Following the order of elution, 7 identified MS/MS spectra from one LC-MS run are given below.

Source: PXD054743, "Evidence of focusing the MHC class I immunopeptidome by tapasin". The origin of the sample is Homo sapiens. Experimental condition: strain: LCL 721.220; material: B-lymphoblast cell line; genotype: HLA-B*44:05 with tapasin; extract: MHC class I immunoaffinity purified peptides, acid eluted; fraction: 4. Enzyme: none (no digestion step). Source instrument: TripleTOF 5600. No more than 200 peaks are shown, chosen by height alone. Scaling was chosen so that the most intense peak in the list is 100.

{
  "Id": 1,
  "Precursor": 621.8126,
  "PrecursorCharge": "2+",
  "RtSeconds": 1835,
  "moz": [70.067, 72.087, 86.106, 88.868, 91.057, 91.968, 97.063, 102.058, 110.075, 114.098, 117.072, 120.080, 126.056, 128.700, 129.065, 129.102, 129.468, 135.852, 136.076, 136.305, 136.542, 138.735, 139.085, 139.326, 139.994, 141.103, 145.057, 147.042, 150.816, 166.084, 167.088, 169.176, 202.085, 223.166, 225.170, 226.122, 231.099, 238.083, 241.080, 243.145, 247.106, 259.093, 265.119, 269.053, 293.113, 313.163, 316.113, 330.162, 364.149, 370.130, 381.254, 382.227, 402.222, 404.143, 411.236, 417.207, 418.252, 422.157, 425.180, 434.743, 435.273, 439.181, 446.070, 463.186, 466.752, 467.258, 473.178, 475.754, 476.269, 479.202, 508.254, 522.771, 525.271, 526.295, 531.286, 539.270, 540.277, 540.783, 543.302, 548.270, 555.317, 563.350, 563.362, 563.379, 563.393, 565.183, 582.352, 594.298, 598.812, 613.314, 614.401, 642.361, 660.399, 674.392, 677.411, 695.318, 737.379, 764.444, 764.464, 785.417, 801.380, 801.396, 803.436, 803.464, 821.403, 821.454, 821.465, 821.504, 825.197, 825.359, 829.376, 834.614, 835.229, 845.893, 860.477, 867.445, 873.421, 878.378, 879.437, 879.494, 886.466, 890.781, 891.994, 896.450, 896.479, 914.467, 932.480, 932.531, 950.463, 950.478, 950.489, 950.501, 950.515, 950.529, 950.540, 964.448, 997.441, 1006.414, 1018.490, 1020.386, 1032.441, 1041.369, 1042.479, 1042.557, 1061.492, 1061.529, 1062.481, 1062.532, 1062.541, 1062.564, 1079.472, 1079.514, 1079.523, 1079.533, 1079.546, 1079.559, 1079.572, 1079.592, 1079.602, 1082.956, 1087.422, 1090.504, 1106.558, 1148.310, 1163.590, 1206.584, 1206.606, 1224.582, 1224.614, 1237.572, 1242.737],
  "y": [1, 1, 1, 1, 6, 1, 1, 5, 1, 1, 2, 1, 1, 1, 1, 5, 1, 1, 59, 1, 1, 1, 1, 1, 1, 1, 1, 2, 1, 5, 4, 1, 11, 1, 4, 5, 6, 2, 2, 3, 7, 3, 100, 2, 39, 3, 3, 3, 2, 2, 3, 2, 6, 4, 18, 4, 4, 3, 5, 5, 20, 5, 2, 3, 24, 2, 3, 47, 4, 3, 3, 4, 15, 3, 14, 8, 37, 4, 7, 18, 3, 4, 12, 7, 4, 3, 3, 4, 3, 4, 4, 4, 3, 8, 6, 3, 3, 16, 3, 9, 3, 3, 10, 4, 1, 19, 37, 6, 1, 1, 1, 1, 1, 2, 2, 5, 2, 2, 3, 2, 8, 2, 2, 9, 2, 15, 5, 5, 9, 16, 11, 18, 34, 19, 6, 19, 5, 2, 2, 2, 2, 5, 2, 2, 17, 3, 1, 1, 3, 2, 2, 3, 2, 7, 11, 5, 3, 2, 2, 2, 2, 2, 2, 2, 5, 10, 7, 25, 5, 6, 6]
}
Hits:
1. YEEGSNKRLF (prob. 0.99)
Error: +5.3 ppm
Matched peaks: 120.080 -> immonium F | 136.076 -> immonium Y | 166.084 -> y1+ | 231.099 -> internal-EE-CO | 241.080 -> internal-EE-H2O | 243.145 -> internal-NK | 259.093 -> internal-EE | 265.119 -> a2+ | 293.113 -> b2+ | 316.113 -> internal-EEG | 402.222 -> y7-H2O++ | 404.143 -> b3-H2O+ | 411.236 -> y7++ | 418.252 -> y3-NH3+ | 422.157 -> b3+ | 435.273 -> y3+ | 466.752 -> y8-H2O++ | 467.258 -> y8-H2O++ 13C | 475.754 -> y8++ | 539.270 -> b9++ | 540.277 -> y9++ | 540.783 -> y9++ 13C | 563.362 -> y4+ | 677.411 -> y5+ | 764.444 -> y6+ | 803.464 -> y7-H2O+ | 821.465 -> y7+ | 932.480 -> y8-H2O+ | 950.501 -> y8+ | 964.448 -> b8+ | 1061.529 -> y9-H2O+ | 1062.532 -> y9-H2O+ 13C | 1062.541 -> y9-H2O+ 13C | 1079.546 -> y9+

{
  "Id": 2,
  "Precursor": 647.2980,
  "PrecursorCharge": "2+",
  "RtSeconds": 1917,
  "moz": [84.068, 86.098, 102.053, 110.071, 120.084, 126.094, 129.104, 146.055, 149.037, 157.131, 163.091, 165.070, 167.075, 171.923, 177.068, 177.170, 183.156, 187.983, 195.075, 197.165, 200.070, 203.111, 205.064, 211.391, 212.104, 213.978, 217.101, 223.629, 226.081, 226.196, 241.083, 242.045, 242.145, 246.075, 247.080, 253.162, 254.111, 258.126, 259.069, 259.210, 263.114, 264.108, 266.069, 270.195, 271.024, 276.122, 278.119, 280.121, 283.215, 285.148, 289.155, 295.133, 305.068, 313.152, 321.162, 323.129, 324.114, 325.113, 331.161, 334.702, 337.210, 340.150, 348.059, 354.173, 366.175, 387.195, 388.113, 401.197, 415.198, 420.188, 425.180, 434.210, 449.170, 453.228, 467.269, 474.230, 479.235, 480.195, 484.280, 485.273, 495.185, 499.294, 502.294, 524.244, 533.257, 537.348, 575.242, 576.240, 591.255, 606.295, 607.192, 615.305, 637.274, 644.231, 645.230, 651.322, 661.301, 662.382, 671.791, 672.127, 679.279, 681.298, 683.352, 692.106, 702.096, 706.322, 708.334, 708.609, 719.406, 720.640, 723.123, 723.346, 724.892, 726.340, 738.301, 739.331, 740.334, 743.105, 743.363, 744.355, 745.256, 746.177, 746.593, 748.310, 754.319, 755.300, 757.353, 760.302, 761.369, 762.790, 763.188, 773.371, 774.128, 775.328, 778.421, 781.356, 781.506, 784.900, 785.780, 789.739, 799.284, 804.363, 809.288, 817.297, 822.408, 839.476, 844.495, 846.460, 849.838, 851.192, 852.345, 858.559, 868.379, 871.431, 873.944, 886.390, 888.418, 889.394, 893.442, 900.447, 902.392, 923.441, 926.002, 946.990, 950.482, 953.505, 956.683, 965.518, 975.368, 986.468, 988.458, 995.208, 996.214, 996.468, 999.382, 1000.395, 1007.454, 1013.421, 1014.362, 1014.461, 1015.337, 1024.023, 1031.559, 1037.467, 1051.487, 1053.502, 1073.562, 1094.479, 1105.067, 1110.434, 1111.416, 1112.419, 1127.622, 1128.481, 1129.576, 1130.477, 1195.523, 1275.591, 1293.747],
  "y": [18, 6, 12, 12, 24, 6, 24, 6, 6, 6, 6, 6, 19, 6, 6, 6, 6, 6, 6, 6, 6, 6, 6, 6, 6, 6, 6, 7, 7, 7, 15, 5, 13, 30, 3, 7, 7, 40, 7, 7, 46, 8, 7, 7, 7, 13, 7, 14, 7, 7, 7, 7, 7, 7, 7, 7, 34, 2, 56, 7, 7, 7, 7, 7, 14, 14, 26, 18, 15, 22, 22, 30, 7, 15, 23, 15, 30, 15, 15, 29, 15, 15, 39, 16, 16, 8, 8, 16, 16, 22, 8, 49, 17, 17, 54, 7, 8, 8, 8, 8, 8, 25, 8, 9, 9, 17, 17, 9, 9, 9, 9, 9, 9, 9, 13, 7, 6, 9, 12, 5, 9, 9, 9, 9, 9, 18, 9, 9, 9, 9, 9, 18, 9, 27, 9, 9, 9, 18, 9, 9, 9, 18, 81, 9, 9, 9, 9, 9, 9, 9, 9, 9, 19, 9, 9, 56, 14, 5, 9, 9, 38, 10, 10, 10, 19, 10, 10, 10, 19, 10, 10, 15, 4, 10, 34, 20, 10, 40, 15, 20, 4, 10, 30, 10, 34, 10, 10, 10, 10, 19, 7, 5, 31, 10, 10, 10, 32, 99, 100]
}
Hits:
1. [Gln->pyro-Glu]-QEM[Oxidation]QEKLQNF (prob. 0.90)
Error: +8.3 ppm
Matched peaks: 86.098 -> immonium L/I | 241.083 -> b2+ | 388.113 -> b3+ | 645.230 -> b5+ | 755.300 -> b6-H2O+ | 761.369 -> y6-NH3+ | 778.421 -> y6+ | 868.379 -> b7-H2O+ | 886.390 -> b7+ | 1014.461 -> b8+ | 1053.502 -> y8+ | 1128.481 -> b9+

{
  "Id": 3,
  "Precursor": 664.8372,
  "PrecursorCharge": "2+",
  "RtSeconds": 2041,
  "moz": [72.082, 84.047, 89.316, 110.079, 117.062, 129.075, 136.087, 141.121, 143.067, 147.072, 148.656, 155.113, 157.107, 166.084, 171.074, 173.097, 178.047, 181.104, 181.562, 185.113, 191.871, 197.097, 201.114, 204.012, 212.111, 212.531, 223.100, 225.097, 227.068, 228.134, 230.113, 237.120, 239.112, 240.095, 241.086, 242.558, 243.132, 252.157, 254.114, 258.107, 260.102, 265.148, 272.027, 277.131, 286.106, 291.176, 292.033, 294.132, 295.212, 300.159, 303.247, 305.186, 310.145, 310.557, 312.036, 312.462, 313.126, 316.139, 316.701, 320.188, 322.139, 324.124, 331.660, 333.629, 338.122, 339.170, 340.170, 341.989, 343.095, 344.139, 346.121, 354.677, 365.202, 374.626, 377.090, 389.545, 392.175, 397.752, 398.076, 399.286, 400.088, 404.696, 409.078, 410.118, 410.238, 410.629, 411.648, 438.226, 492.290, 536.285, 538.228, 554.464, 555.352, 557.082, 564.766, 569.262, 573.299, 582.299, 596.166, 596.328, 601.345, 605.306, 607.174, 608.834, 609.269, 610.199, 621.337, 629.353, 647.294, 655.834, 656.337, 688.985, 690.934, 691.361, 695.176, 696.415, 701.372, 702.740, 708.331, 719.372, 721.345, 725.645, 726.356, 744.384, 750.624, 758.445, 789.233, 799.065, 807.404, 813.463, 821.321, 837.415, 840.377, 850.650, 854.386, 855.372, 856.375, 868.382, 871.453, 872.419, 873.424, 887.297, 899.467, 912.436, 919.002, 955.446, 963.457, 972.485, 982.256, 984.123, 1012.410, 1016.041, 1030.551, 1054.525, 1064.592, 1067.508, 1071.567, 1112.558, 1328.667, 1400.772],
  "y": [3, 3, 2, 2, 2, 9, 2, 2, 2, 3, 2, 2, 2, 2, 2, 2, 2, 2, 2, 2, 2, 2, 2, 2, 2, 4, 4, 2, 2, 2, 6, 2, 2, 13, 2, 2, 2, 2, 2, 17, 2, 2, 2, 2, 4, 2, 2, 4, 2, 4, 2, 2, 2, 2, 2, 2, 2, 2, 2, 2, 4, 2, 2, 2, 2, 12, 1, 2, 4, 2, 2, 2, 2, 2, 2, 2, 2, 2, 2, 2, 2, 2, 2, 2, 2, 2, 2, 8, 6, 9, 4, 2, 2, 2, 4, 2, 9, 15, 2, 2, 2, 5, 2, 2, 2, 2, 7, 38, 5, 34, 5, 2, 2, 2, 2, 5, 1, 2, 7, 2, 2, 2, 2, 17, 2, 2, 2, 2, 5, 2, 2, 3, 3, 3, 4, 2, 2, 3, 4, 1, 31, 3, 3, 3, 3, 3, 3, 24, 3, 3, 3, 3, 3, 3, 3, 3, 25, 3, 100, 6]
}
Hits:
1. EQVVEDHRAVF (prob. 0.99)
Error: +5.9 ppm
Matched peaks: 72.082 -> immonium V | 166.084 -> y1+ | 228.134 -> internal-QV | 230.113 -> a2+ | 240.095 -> b2-H2O+ | 241.086 -> b2-NH3+ | 258.107 -> b2+ | 339.170 -> b3-H2O+ | 340.170 -> b3-H2O+ 13C | 438.226 -> b4-H2O+ | 492.290 -> y4+ | 536.285 -> y9++ | 573.299 -> b10-H2O++ | 582.299 -> b10++ | 629.353 -> y5+ | 655.834 -> precursor-H2O++ | 656.337 -> precursor-H2O++ 13C | 726.356 -> y6-H2O+ | 744.384 -> y6+ | 873.424 -> y7+ | 955.446 -> y8-NH3+ | 972.485 -> y8+ | 1054.525 -> y9-NH3+ | 1071.567 -> y9+ | 1328.667 -> precursor+

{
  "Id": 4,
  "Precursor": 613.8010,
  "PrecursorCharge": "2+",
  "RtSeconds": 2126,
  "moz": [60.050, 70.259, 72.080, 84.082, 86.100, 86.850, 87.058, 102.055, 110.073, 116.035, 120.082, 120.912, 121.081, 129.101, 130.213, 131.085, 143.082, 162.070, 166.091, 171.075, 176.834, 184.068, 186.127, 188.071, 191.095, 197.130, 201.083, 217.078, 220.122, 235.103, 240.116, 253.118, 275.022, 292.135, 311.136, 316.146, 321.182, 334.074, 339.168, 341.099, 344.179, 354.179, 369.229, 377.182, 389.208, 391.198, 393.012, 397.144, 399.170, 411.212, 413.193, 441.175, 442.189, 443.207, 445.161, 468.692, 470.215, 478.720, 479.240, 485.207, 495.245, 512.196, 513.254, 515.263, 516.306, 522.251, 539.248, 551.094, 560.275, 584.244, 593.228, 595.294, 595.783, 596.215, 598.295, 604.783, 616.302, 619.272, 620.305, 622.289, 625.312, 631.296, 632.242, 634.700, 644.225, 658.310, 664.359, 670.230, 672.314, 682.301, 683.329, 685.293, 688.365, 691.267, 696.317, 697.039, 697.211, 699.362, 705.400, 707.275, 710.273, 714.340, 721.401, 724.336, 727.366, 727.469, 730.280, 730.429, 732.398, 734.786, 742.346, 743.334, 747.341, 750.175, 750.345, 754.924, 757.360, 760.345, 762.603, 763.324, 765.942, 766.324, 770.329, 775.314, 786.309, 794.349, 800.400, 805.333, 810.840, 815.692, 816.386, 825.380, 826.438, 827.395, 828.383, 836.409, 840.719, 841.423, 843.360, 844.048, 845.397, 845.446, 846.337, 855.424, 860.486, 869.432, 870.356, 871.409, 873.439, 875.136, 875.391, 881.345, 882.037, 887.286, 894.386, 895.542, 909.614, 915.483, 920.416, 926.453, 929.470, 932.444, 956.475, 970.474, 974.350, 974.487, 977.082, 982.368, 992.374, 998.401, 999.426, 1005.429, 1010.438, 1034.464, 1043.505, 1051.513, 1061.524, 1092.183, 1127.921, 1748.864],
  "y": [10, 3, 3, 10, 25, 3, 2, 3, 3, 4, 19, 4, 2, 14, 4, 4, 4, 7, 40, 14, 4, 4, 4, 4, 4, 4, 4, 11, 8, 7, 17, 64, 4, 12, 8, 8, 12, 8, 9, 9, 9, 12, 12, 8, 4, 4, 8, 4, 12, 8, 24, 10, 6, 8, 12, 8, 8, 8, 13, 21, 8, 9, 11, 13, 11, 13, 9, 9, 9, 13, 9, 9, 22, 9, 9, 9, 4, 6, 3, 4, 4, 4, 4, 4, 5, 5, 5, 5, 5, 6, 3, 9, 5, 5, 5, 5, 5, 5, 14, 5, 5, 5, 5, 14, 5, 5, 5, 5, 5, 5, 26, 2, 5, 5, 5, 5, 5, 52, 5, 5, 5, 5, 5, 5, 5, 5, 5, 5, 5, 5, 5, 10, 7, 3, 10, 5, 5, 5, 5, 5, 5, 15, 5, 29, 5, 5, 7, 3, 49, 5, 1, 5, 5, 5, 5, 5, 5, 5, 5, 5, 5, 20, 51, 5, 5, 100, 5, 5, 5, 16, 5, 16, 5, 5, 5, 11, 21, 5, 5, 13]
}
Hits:
1. KEQGTSEITSF (prob. 0.90)
Error: +3.9 ppm
Matched peaks: 84.082 -> immonium K-NH3 | 86.100 -> immonium L/I | 102.055 -> immonium E | 120.082 -> immonium F | 253.118 -> y2+ | 479.240 -> b9-NH3++ | 522.251 -> b10-H2O++ | 604.783 -> precursor-H2O++ | 683.329 -> y6+ | 742.346 -> b7-H2O+ | 743.334 -> b7-NH3+ | 760.345 -> b7+ | 845.446 -> a8+ | 855.424 -> b8-H2O+ | 873.439 -> b8+ | 956.475 -> b9-H2O+ | 974.487 -> b9+ | 1043.505 -> b10-H2O+ | 1061.524 -> b10+

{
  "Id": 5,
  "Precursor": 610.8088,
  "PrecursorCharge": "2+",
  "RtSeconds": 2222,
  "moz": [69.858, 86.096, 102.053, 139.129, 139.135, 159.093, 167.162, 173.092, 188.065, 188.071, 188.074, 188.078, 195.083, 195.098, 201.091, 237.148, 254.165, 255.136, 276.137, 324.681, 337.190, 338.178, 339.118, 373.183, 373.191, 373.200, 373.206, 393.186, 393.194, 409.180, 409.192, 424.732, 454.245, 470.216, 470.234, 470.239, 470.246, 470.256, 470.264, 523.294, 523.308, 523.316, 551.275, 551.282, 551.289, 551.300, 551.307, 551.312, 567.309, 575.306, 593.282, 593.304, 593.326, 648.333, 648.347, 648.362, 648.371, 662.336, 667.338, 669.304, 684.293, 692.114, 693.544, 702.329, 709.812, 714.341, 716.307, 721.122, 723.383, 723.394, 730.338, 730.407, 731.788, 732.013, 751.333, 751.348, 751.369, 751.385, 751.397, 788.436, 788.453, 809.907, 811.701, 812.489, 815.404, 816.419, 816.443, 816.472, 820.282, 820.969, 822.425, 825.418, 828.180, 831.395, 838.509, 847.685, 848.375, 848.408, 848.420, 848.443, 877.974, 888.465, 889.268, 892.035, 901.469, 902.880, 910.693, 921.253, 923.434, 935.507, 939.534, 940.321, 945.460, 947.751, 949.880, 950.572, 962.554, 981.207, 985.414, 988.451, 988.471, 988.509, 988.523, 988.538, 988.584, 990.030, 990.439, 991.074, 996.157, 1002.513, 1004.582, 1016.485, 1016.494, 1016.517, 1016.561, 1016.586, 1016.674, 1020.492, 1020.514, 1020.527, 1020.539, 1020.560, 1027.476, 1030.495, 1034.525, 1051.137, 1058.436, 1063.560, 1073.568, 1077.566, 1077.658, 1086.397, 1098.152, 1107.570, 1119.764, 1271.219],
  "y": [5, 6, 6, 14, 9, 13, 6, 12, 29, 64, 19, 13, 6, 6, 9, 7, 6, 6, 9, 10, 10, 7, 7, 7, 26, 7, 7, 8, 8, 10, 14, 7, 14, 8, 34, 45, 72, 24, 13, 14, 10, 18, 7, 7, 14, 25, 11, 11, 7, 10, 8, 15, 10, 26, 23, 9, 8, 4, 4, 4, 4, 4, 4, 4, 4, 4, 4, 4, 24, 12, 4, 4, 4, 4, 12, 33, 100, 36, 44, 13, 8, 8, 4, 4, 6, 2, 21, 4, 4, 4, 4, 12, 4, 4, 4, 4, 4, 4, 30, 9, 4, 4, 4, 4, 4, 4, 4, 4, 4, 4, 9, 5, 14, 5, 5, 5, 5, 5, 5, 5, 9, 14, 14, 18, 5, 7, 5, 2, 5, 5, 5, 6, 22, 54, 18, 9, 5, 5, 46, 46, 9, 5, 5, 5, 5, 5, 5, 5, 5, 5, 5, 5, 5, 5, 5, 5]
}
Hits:
1. AEPRPAEPPAW (prob. 0.99)
Error: +3.7 ppm
Matched peaks: 159.093 -> immonium W | 173.092 -> a2+ | 201.091 -> b2+ | 276.137 -> y2+ | 373.191 -> y3+ | 454.245 -> b4+ | 470.239 -> y4+ | 551.289 -> b5+ | 648.347 -> internal-PRPAEP | 723.383 -> a7+ | 751.369 -> b7+ | 831.395 -> b8-NH3+ | 848.420 -> b8+ | 945.460 -> b9+ | 988.523 -> a10+ | 1002.513 -> y9-H2O+ | 1016.517 -> b10+ | 1020.527 -> y9+

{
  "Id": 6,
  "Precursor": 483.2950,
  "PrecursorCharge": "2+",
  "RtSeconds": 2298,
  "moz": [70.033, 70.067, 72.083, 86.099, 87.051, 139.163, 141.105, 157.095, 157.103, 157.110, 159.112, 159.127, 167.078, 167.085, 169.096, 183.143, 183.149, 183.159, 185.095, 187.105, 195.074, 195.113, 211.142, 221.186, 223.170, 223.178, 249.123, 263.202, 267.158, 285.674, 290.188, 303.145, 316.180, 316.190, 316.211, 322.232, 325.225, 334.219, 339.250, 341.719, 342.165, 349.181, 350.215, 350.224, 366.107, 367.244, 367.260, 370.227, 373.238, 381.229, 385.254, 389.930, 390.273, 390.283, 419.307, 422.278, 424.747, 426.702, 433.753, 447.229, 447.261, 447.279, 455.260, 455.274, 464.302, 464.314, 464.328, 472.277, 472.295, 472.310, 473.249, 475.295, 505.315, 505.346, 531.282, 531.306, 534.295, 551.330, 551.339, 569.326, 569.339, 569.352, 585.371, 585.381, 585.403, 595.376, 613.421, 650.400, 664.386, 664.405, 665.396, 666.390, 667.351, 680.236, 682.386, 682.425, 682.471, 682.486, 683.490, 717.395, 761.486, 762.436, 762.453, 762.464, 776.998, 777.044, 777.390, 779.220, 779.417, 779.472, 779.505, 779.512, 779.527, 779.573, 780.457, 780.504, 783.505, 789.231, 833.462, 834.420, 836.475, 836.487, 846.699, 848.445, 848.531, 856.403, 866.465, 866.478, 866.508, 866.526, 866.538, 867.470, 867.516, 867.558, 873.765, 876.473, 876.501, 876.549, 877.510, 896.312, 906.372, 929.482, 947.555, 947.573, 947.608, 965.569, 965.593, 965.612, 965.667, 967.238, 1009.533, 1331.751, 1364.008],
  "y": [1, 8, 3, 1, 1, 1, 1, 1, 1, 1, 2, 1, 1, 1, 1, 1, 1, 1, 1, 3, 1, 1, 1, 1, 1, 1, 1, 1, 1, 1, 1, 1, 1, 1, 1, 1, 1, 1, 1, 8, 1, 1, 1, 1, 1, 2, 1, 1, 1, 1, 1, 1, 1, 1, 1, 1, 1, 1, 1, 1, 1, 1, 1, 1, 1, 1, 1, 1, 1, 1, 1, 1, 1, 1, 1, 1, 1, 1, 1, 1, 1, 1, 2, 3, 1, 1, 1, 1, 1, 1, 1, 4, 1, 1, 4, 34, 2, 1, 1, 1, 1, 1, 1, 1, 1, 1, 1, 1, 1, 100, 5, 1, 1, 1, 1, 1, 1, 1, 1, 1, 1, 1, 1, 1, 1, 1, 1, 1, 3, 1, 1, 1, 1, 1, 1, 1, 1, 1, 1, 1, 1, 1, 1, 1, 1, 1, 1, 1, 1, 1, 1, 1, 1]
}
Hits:
1. VSPPIRPSL (prob. 0.99)
Error: +5.0 ppm
Matched peaks: 70.067 -> immonium P | 72.083 -> immonium V | 86.099 -> immonium L/I | 159.112 -> a2+ | 169.096 -> b2-H2O+ | 183.149 -> internal-PI-CO | 187.105 -> b2+ | 195.113 -> internal-PP | 211.142 -> internal-PI | 316.190 -> y3+ | 341.719 -> y6++ | 367.244 -> internal-PIR | 381.229 -> y7-H2O++ | 424.747 -> y8-H2O++ | 433.753 -> y8++ | 455.260 -> y4-NH3+ | 472.295 -> y4+ | 551.330 -> internal-PIRPS | 585.371 -> y5+ | 650.400 -> b6+ | 664.405 -> y6-H2O+ | 665.396 -> y6-NH3+ | 682.425 -> y6+ | 762.453 -> y7-NH3+ | 779.472 -> y7+ | 866.508 -> y8+

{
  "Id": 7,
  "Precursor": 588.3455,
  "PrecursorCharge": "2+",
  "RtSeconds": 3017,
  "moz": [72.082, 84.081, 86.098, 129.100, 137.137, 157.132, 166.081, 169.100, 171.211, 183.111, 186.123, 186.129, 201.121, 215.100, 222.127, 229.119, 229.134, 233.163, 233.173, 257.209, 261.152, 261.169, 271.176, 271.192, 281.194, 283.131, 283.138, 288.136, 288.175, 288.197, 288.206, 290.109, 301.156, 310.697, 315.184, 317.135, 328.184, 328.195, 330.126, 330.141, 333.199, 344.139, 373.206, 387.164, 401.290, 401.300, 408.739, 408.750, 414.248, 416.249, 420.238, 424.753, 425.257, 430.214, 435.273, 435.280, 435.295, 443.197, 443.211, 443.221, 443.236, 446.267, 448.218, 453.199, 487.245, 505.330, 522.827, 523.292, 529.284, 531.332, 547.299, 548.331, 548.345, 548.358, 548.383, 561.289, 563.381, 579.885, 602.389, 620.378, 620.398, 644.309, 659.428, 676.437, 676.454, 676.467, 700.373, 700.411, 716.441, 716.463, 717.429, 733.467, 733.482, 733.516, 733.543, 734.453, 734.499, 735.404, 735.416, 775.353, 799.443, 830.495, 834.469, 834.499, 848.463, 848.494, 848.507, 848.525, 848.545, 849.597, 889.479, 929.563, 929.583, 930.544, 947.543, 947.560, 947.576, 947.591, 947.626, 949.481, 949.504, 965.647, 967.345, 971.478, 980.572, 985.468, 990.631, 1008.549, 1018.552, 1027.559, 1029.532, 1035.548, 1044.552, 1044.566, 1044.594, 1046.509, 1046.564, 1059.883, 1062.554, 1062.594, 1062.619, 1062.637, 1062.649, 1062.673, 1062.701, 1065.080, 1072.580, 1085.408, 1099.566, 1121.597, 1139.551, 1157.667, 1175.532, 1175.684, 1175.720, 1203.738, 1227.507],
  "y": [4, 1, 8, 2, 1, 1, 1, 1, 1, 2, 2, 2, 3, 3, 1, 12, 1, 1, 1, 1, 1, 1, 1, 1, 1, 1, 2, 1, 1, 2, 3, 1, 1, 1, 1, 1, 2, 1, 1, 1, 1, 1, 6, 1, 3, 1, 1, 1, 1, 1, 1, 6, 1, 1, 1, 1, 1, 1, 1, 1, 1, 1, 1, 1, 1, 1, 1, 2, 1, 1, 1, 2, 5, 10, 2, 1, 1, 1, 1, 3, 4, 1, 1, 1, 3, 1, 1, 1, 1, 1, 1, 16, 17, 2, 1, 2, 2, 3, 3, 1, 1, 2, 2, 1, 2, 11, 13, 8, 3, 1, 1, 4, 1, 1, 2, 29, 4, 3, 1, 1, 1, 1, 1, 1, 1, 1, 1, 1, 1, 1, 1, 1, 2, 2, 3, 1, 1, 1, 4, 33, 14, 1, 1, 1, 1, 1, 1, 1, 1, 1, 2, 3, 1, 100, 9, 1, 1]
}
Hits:
1. IDVDGKFIRL (prob. 0.99)
Error: +4.6 ppm
Matched peaks: 72.082 -> immonium V | 84.081 -> immonium K-NH3 | 86.098 -> immonium L/I | 201.121 -> a2+ | 229.119 -> b2+ | 271.176 -> y2-NH3+ | 288.206 -> y2+ | 328.184 -> b3+ | 401.290 -> y3+ | 424.753 -> y7++ | 425.257 -> y7++ 13C | 443.211 -> b4+ | 448.218 -> internal-DGKF | 523.292 -> y9-NH3++ | 531.332 -> y4-NH3+ | 548.358 -> y4+ | 659.428 -> y5-NH3+ | 676.454 -> y5+ | 716.441 -> y6-NH3+ | 733.467 -> y6+ | 830.495 -> y7-H2O+ | 848.494 -> y7+ | 929.563 -> y8-H2O+ | 930.544 -> y8-NH3+ | 947.560 -> y8+ | 1027.559 -> b9-NH3+ | 1044.594 -> b9+ | 1062.594 -> y9+ | 1175.684 -> precursor+